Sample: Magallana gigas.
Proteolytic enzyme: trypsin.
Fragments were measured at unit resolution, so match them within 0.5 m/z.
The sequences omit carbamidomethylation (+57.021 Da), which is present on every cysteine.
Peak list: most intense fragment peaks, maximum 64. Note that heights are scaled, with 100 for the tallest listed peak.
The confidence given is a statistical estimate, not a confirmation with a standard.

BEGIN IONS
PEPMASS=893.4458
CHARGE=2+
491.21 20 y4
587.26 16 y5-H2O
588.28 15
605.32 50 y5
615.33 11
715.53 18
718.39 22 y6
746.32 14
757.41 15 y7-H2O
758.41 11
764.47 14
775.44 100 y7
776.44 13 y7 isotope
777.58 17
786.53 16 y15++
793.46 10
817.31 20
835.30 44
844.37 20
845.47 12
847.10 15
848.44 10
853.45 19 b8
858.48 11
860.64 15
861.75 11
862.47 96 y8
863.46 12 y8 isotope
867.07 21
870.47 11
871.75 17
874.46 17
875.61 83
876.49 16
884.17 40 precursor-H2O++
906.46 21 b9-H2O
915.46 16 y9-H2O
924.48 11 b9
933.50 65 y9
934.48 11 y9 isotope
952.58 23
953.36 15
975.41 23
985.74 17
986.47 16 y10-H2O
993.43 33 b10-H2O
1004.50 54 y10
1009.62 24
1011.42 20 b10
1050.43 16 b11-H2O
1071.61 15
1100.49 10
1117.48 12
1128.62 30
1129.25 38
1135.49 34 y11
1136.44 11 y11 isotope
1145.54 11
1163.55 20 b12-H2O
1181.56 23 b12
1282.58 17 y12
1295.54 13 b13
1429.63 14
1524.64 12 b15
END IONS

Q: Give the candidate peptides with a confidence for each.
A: TITSTFMAASGLNTQSR
Confidence: 99%
Lower-ranked matches: nothing close

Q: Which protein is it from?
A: Adenylate cyclase type 9 (A0A8W8LAS6), residues 988 to 1004; the same sequence is also encoded elsewhere (other genes: 1).